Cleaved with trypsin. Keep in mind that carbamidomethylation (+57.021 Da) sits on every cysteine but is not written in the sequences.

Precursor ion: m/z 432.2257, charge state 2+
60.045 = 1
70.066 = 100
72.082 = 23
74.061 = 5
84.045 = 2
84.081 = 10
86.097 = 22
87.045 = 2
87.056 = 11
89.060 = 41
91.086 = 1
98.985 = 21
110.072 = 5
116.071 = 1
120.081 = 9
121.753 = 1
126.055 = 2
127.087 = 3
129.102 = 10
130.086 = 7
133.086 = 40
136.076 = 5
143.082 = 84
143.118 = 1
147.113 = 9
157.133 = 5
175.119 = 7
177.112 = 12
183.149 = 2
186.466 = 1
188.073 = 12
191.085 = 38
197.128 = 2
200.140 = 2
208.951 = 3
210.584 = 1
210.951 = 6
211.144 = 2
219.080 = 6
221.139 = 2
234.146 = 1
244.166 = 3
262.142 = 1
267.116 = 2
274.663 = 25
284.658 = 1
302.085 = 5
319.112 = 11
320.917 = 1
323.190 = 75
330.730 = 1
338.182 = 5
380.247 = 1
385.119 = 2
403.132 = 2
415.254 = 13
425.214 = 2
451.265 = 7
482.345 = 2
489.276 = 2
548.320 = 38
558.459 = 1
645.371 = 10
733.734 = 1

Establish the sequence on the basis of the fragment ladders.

Precursor at m/z 432.2257 and 2+, hence neutral mass 862.437 Da.

Take water plus a proton (19.018) as the start and read the y series from the C-terminus:
y1 175.119: +156.101 = R
y2 338.182: +163.063 = Y
y3 451.265: +113.083 = L/I
y4 548.320: +97.055 = P
y5 645.371: +97.051 = P
From the final y ion to the full peptide (MH+): 218.07 = a gap that may be A + M(+15.99), or M + S (this step gives no order)

Result: [218.07]PPLYR, incomplete where a mass is shown. Leu and Ile weigh the same, so both are written L.

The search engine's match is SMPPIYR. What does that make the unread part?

218.07 = SM (calculated 218.073)
Whole peptide: calculated 862.437 Da, measured 862.437.

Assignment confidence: probable, 95%
Fragment annotation:
y1: 175.119
y2: 338.182
y3: 451.265
y4: 548.320
y4^2: 274.663
y5: 645.371
y5^2: 323.190
b2: 219.080
a1: 60.045
a2: 191.085
internal-PI-28: 183.149
internal-PI: 211.144
immonium P: 70.066
immonium L/I: 86.097
immonium Y: 136.076